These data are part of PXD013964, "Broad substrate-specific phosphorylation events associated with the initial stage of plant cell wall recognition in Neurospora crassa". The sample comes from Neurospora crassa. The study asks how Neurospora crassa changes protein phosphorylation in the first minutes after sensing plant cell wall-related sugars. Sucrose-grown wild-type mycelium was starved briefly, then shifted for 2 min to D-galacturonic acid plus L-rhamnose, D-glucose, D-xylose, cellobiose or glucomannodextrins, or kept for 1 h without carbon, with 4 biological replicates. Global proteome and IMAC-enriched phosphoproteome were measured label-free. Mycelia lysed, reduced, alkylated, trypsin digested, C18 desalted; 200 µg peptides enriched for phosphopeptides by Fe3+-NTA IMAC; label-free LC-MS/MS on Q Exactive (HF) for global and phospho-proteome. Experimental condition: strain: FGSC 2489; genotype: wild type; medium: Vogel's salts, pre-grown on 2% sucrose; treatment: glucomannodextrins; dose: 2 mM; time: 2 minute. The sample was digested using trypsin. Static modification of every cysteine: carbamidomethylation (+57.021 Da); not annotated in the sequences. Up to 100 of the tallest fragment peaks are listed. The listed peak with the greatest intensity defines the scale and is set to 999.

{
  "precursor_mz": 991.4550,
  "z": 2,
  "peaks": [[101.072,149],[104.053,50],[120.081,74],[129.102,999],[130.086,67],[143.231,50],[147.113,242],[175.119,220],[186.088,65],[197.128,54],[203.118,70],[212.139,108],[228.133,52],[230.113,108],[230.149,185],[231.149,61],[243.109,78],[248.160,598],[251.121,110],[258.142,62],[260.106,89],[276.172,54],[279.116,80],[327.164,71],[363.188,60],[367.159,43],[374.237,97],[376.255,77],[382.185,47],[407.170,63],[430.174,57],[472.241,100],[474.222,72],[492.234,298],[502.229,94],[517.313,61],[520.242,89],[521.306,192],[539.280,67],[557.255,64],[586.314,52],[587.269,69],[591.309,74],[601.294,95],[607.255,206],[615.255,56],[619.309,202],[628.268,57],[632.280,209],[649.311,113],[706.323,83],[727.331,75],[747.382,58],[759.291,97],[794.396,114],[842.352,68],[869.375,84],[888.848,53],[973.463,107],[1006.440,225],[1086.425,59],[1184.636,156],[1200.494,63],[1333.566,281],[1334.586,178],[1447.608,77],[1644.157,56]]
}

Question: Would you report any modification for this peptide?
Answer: Modifications to report: none.

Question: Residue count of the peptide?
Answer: It contains 16 residues.

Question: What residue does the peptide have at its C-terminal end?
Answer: Lysine, symbol K.

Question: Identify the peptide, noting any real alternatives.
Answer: KFMQNPTEHYVDEDTK
Match confidence: 0.99

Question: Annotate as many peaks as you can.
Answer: {"129.102": "y1-H2O+", "248.160": "y2+", "492.234": "y4+", "1333.566": "y11+", "147.113": "y1+", "1006.440": "y8+", "632.280": "b5-NH3+", "607.255": "y5+", "230.149": "y2-H2O+", "101.072": "Imm-Q", "649.311": "b5+", "869.375": "y7+", "706.323": "y6+", "1447.608": "y12+", "120.081": "Imm-F", "474.222": "y4-H2O+", "130.086": "y1-NH3+", "557.255": "b9++", "407.170": "internal-FMQ", "363.188": "y3+", "430.174": "internal-EHY", "628.268": "internal-PTEHY", "276.172": "b2+", "104.053": "Imm-M"}

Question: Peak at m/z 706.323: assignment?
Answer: At m/z 706.323: y6+, corresponding to the last 6 residues (VDEDTK), charge 1+.

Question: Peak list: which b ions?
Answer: b2, b5 and b9.

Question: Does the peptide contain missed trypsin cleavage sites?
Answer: It contains 1, located after K1.

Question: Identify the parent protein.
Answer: ATP-dependent RNA helicase SUB2 (NCU09076, Q7RW10), residues 248 to 263.